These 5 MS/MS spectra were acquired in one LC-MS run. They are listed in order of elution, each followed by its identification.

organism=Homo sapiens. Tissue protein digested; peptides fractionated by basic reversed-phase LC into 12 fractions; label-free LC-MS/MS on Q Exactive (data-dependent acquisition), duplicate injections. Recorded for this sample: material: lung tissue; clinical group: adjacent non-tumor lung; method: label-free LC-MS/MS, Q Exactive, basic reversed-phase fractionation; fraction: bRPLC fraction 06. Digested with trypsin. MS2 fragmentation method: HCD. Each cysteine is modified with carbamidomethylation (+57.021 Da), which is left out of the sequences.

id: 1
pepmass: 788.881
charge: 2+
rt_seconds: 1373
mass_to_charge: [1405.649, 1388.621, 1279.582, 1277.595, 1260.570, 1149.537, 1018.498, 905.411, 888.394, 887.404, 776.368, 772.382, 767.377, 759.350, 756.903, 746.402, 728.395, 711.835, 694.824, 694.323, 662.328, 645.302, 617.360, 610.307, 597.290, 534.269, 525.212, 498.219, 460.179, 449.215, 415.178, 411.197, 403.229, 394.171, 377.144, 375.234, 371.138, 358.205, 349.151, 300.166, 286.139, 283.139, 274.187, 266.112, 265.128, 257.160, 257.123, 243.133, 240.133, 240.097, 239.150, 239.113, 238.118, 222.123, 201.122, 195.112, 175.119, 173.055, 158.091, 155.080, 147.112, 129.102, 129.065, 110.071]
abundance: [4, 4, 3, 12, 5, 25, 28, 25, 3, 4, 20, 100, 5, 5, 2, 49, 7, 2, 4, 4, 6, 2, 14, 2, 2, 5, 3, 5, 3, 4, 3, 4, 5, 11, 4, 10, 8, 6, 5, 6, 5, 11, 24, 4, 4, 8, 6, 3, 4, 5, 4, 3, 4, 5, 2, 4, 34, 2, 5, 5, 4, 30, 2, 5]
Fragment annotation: 158.09: y1-NH3+ | 175.12: y1+ | 243.13: internal-LE | 257.12: internal-QQ | 257.16: y2-NH3+ | 274.19: y2+ | 283.14: b2-NH3+ | 300.17: b2+ | 403.23: y3+ | 411.20: b3-NH3+ | 449.22: b7-H2O++ | 534.27: y4+ | 645.30: y5-NH3+ | 662.33: y5+ | 694.32: y11-H2O++ | 694.82: y11-NH3++ | 759.35: y6-NH3+ | 776.37: y6+ | 887.40: y7-H2O+ | 888.39: y7-NH3+ | 905.41: y7+ | 1018.50: y8+ | 1149.54: y9+ | 1260.57: y10-NH3+ | 1277.60: y10+ | 1388.62: y11-NH3+ | 1405.65: y11+
Candidate: (carb)-KQQMLENQMEVR (99%)
PTMs: carbamylation on the N-terminus | Elemental formula: C63H109N21O22S2 | Share of listed intensity explained: 44% | Backbone bonds with an ion: 11 of 11 | Measured neutral mass: 1575.747 Da

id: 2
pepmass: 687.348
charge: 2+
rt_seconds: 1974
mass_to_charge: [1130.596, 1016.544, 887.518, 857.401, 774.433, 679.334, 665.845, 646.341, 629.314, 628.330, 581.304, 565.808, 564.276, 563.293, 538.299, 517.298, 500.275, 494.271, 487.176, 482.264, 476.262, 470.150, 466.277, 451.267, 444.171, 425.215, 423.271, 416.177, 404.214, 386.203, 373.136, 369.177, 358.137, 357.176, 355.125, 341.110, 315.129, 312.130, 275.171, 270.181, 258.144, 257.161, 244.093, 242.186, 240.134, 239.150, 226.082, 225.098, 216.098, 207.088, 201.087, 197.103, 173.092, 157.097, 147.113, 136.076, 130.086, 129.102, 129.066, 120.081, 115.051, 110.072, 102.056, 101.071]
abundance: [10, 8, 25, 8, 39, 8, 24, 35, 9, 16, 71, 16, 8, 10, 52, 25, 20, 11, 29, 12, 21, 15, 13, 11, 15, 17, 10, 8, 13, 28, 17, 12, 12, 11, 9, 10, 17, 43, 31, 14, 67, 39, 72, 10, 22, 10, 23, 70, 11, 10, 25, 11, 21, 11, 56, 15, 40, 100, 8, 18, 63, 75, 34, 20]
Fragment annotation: 101.07: imm Q | 102.06: imm E | 115.05: b1+ | 129.10: y1-H2O+ | 130.09: y1-NH3+ | 147.11: y1+ | 216.10: a2+ | 226.08: b2-H2O+ | 242.19: internal-LK | 244.09: b2+ | 257.16: y2-H2O+ | 258.14: y2-NH3+ | 275.17: y2+ | 341.11: b3-NH3+ | 355.13: internal-ENE-H2O | 357.18: internal-NEL | 358.14: b3+ | 373.14: internal-ENE | 386.20: y3-H2O+ | 404.21: y3+ | 470.15: b4-NH3+ | 487.18: b4+ | 500.28: y4-NH3+ | 517.30: y4+ | 565.81: y9++ | 628.33: y5-H2O+ | 629.31: y5-NH3+ | 646.34: y5+ | 774.43: y6+ | 857.40: b7+ | 887.52: y7+ | 1130.60: y9+
Candidate: (carb)-AENELKELEQK (99%)
PTMs: carbamylation on the N-terminus | Elemental formula: C57H96N16O23 | Share of listed intensity explained: 57% | Backbone bonds with an ion: 10 of 10 | Measured neutral mass: 1372.681 Da

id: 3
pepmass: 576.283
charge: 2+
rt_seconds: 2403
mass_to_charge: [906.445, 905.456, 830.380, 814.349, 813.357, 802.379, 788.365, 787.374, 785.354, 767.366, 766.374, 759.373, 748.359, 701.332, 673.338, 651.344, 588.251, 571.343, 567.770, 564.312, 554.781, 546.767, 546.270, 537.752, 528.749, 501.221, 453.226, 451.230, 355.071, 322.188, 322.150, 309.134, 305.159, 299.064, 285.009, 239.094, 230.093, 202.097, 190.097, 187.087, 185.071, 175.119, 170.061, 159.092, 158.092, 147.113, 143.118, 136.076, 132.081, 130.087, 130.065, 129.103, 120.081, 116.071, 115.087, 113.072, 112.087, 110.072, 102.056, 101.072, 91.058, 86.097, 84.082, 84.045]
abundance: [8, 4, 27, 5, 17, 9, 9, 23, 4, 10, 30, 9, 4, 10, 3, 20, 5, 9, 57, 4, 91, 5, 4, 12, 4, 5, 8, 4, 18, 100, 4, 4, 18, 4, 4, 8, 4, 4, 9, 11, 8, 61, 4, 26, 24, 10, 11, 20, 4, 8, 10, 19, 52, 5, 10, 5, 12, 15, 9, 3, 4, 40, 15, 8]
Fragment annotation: 84.05: imm E-H2O | 86.10: imm L/I | 102.06: imm E | 112.09: imm R-NH3 | 120.08: imm F | 158.09: y1-NH3+ | 159.09: imm W | 175.12: y1+ | 202.10: a1+ | 230.09: b1+ | 305.16: y2-NH3+ | 322.19: y2+ | 451.23: y3+ | 453.23: y7-NH3++ | 501.22: b3+ | 564.31: y4+ | 567.77: parent-NH3++ | 588.25: b4+ | 651.34: y5+ | 673.34: a5+ | 701.33: b5+ | 748.36: y6-H2O+ | 766.37: y6+ | 813.36: b6-NH3+ | 830.38: b6+ | 905.46: y7-NH3+
Candidate: (carb)-WRDSLEFR (99%)
PTMs: carbamylation on the N-terminus | Elemental formula: C51H74N16O15 | Share of listed intensity explained: 57% | Backbone bonds with an ion: 7 of 7 | Measured neutral mass: 1150.551 Da

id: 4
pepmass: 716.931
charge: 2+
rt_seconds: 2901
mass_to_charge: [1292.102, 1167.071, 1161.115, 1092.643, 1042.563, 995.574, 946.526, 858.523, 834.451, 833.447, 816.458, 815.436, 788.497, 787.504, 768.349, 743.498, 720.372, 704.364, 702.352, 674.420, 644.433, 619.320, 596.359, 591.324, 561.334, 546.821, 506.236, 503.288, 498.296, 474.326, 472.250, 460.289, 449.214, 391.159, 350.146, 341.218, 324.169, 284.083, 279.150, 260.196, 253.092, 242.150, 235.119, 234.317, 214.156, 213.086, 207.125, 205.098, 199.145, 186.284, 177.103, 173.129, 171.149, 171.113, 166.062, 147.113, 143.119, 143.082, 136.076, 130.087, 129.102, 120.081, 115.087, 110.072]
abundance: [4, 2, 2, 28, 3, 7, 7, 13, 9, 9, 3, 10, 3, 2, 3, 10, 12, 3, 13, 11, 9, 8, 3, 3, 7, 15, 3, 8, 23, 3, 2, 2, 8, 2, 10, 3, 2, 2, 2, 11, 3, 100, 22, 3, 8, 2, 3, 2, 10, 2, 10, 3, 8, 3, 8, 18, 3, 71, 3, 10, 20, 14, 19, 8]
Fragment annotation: 110.07: imm H | 115.09: a1+ | 129.10: y1-H2O+ | 130.09: y1-NH3+ | 143.08: b1+ | 143.12: internal-GL-CO | 147.11: y1+ | 171.11: internal-GL | 171.15: internal-VV-CO | 199.15: internal-VV | 207.13: internal-PH-CO | 214.16: a2+ | 235.12: internal-PH | 242.15: b2+ | 253.09: internal-HD | 260.20: y2+ | 341.22: b3+ | 350.15: internal-PHD | 449.21: internal-VPHD | 474.33: y4+ | 498.30: y9++ | 506.24: internal-PHDVG | 546.82: y10++ | 596.36: y11++ | 619.32: internal-PHDVGL | 644.43: y6+ | 743.50: y7+ | 858.52: y8+ | 995.57: y9+ | 1042.56: b10-H2O+ | 1092.64: y10+
Candidate: (carb)-VVVPHDVGLTILK (99%)
PTMs: carbamylation on the N-terminus | Elemental formula: C66H113N17O18 | Share of listed intensity explained: 73% | Backbone bonds with an ion: 10 of 12 | Measured neutral mass: 1431.847 Da

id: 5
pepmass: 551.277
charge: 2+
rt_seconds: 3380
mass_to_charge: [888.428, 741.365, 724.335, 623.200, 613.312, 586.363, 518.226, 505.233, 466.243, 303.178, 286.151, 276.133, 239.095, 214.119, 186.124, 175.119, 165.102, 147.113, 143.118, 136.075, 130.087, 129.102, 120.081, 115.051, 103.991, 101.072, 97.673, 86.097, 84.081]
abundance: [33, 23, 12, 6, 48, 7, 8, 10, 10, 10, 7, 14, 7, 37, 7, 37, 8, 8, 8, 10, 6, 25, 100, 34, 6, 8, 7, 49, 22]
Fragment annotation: 101.07: imm Q | 115.05: b1+ | 120.08: imm F | 136.08: imm Y | 175.12: y1+ | 186.12: a2+ | 214.12: b2+ | 276.13: internal-FQ | 286.15: y2-NH3+ | 303.18: y2+ | 466.24: y3+ | 613.31: y4+ | 724.34: y5-NH3+ | 741.37: y5+ | 888.43: y6+
Candidate: (carb)-AVFQFYQR (99%)
PTMs: carbamylation on the N-terminus | Elemental formula: C52H72N14O13 | Share of listed intensity explained: 69% | Backbone bonds with an ion: 7 of 7 | Measured neutral mass: 1100.539 Da